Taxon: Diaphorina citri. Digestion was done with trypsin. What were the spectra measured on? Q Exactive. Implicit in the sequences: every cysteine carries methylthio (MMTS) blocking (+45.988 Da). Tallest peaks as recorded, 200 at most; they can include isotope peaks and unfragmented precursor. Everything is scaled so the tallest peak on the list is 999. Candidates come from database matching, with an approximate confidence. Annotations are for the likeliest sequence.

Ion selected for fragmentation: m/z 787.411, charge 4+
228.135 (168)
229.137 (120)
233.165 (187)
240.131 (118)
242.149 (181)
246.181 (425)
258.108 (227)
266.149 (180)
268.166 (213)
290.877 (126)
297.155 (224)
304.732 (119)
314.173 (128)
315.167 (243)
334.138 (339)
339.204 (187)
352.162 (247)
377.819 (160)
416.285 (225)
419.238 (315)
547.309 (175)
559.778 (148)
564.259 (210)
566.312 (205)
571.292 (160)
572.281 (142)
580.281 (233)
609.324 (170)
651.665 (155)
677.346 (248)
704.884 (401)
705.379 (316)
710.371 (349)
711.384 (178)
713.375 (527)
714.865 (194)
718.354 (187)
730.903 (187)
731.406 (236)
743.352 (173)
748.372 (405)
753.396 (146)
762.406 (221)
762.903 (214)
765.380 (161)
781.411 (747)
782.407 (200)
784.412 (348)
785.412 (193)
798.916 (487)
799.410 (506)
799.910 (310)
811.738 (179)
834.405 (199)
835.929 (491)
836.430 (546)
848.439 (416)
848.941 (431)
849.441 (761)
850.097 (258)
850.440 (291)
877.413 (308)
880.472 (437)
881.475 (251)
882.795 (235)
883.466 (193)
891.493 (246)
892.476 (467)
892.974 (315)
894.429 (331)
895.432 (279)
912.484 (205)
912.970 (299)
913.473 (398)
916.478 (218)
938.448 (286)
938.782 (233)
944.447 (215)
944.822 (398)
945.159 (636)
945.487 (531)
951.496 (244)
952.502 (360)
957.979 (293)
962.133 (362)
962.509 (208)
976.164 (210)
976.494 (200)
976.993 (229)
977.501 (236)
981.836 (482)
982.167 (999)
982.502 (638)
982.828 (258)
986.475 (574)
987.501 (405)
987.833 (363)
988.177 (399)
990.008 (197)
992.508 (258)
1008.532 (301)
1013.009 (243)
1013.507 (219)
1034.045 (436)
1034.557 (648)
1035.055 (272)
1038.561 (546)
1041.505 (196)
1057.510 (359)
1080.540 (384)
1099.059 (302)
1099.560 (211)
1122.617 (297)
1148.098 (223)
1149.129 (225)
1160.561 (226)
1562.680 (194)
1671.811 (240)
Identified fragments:
y(2) +VK	246.181
y(4) +GI	416.285
y(8)	891.493
y(9) +F	1038.561
y(13)(2+)	704.884
y(14)(2+) +D	762.406
y(15)(2+) +F	835.929
y(16)(2+) +L	892.476
y(19)(2+) +PSV	1034.045
y(21)(2+) +VE	1148.098
y(24)(3+) +VDH	882.795
y(26)(3+) +SV	944.822
y(27)(3+) +Q	987.501
b(3) +SVQ	315.167
b(9)	951.496
b(10) +E	1080.540
y(14)-H2O(2+)	753.396
y(16)-H2O(2+)	883.466
b(3)-H2O	297.155
b(8)-H2O	834.405
b(11)-NH3	1160.561
b(11)-H2O(2+)	580.281
VVD internal	314.173
VDH internal	352.162
y(13)(2+) isotope	705.379
y(14)(2+) isotope	762.903
y(15)(2+) isotope	836.430
y(16)(2+) isotope	892.974
y(26)(3+) isotope	945.159
y(26)(3+) 2nd isotope	945.487
y(27)(3+) isotope	987.833
Sequence: SVQSVVDHVEPSVLFDGANKFNDFVGIVK [99%]
Modified residues: none | Formula: C143H220N36O44 | Explained intensity: 29% | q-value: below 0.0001 | Order not shown by the fragments: S1-V2, S4-V5, V6-H8, P11-V13, G17-K20, N22-V25, G26-I27, V28-K29